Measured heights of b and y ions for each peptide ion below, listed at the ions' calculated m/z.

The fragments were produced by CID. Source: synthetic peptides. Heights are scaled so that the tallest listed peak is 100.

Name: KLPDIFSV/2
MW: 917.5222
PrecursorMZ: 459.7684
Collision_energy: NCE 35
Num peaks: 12
205.118 58 y_2
242.186 42 b_2
339.239 6 b_3
352.187 58 y_3
357.713 5 b_6^2
401.229 38 b_7^2
454.266 5 b_4
567.350 74 b_5
580.298 12 y_5
677.350 74 y_6
714.419 100 b_6
801.451 72 b_7

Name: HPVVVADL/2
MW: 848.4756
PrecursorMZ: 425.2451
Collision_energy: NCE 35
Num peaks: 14
132.102 17 y_1
235.119 13 b_2
247.129 29 y_2
266.666 1 b_5^2
302.184 5 b_6^2
318.166 13 y_3
334.187 2 b_3
359.698 23 b_7^2
417.234 84 y_4
433.256 13 b_4
516.303 2 y_5
532.324 32 b_5
603.361 43 b_6
718.388 100 b_7

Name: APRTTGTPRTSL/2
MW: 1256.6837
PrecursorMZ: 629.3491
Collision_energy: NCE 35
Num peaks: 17
320.182 1 y_3
325.198 3 b_3
426.246 2 b_4
467.254 1 y_9^2
469.762 11 b_9^2
520.286 4 b_10^2
527.294 2 b_5
545.304 10 y_10^2
563.802 16 b_11^2
573.336 100 y_5
584.315 1 b_6
593.831 4 y_11^2
674.383 1 y_6
685.363 14 b_7
731.405 5 y_7
832.452 7 y_8
933.500 15 y_9

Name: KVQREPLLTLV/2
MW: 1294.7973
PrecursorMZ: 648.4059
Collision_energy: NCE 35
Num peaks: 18
231.170 2 y_2
332.218 1 y_3
426.259 3 b_7^2
445.302 1 y_4
482.801 21 b_8^2
512.330 3 b_4
533.324 49 b_9^2
558.386 2 y_5
589.866 100 b_10^2
641.373 7 b_5
655.439 1 y_6
738.426 2 b_6
851.510 8 b_7
940.583 2 y_8
964.594 18 b_8
1065.641 5 b_9
1068.641 4 y_9
1167.710 4 y_10

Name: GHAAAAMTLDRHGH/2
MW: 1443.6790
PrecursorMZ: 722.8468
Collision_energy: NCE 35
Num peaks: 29
213.098 7 y_2
266.125 25 b_3
337.162 20 b_4
350.157 11 y_3
408.199 35 b_5
479.236 44 b_6
506.258 97 y_4
548.272 3 b_11^2
554.769 3 y_10^2
590.288 10 y_11^2
610.277 44 b_7
616.801 32 b_12^2
621.285 36 y_5
625.807 100 y_12^2
645.312 99 b_13^2
694.336 9 y_13^2
711.324 16 b_8
734.369 28 y_6
824.408 21 b_9
835.417 70 y_7
939.435 72 b_10
966.457 75 y_8
1037.495 83 y_9
1095.536 41 b_11
1108.532 47 y_10
1179.569 33 y_11
1232.595 46 b_12
1250.606 24 y_12
1289.617 37 b_13

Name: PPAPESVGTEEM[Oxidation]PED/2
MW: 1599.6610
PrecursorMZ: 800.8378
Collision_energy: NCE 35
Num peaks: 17
360.140 57 y_3
492.245 4 b_5
507.176 16 y_4
579.277 8 b_6
636.218 11 y_5
678.346 28 b_7
735.367 11 b_8
765.261 17 y_6
836.415 7 b_9
866.308 4 y_7
923.330 25 y_8
965.457 18 b_10
1022.398 3 y_9
1094.500 16 b_11
1109.430 5 y_10
1241.535 100 b_12
1335.526 3 y_12

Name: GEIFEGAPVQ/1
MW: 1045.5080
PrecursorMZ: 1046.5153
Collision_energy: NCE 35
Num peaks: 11
343.198 44 y_3
414.235 6 y_4
471.256 12 y_5
576.266 2 b_5
600.299 9 y_6
633.288 2 b_6
704.325 93 b_7
747.367 20 y_7
801.378 6 b_8
860.451 6 y_8
900.446 100 b_9

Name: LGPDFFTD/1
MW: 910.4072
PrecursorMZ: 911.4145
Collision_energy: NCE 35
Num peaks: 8
383.193 13 b_4
529.229 7 y_4
530.261 41 b_5
644.256 1 y_5
677.329 100 b_6
741.309 92 y_6
778.377 49 b_7
798.330 17 y_7

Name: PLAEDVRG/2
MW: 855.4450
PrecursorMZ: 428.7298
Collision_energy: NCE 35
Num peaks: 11
211.144 24 b_2
282.181 8 b_3
331.209 67 y_3
380.203 2 y_7^2
391.214 8 b_7^2
411.224 13 b_4
446.236 8 y_4
526.251 51 b_5
575.278 15 y_5
646.315 100 y_6
759.400 15 y_7

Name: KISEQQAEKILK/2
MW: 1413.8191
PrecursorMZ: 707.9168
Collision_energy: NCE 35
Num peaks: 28
242.186 8 b_2
260.197 16 y_2
329.218 2 b_3
373.281 11 y_3
457.733 2 b_8^2
458.261 10 b_4
479.290 4 y_8^2
501.376 20 y_4
521.780 2 b_9^2
543.811 4 y_9^2
578.322 31 b_10^2
586.320 7 b_5
587.327 69 y_10^2
630.419 7 y_5
634.864 70 b_11^2
643.869 100 y_11^2
701.456 8 y_6
714.378 3 b_6
785.415 10 b_7
829.514 8 y_7
914.458 43 b_8
957.573 15 y_8
1042.553 22 b_9
1086.615 6 y_9
1155.637 31 b_10
1173.647 37 y_10
1268.721 20 b_11
1286.731 8 y_11

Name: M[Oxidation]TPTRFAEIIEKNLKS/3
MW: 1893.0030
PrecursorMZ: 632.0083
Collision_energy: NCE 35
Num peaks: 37
234.145 2 y_2
249.090 9 b_2
295.187 2 y_5^2
347.229 2 y_3
359.708 1 y_6^2
375.684 2 b_6^2
411.202 3 b_7^2
416.250 6 y_7^2
447.191 2 b_4
461.272 7 y_4
472.792 13 y_8^2
475.724 13 b_8^2
532.266 10 b_9^2
537.314 9 y_9^2
572.832 7 y_10^2
588.808 10 b_10^2
589.367 17 y_5
603.292 100 b_5
646.366 2 y_11^2
653.329 3 b_11^2
717.376 1 b_12^2
718.409 22 y_6
724.417 2 y_12^2
750.360 3 b_6
774.941 10 y_13^2
821.397 13 b_7
823.467 32 y_14^2
830.940 13 b_14^2
831.493 28 y_7
873.991 2 y_15^2
894.987 8 b_15^2
944.578 6 y_8
950.440 28 b_8
1063.524 17 b_9
1073.620 1 y_9
1176.608 4 b_10
1305.651 3 b_11

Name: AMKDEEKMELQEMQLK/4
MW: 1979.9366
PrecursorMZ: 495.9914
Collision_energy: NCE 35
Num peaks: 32
147.113 2 y_1
203.085 5 b_2
260.197 10 y_2
288.128 2 b_5^2
324.673 3 y_5^2
352.650 3 b_6^2
388.255 26 y_3
402.523 18 b_10^3
416.697 6 b_7^2
426.558 1 y_10^3
445.244 100 y_7^2
446.207 35 b_4
469.572 4 y_11^3
482.217 10 b_8^2
488.223 26 b_12^3
509.766 1 y_8^2
519.296 40 y_4
546.739 27 b_9^2
574.590 12 b_14^3
575.249 5 b_5
593.627 10 y_14^3
603.281 87 b_10^2
612.284 59 b_15^3
637.307 8 y_15^3
639.333 5 y_10^2
648.339 90 y_5
667.310 35 b_11^2
704.292 6 b_6
731.831 28 b_12^2
776.397 10 y_6
797.352 2 b_13^2
861.381 5 b_14^2

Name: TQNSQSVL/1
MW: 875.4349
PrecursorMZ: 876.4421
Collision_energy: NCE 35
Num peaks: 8
344.156 4 b_3
431.188 6 b_4
446.261 4 y_4
533.293 4 y_5
559.247 22 b_5
646.279 25 b_6
647.336 15 y_6
745.348 100 b_7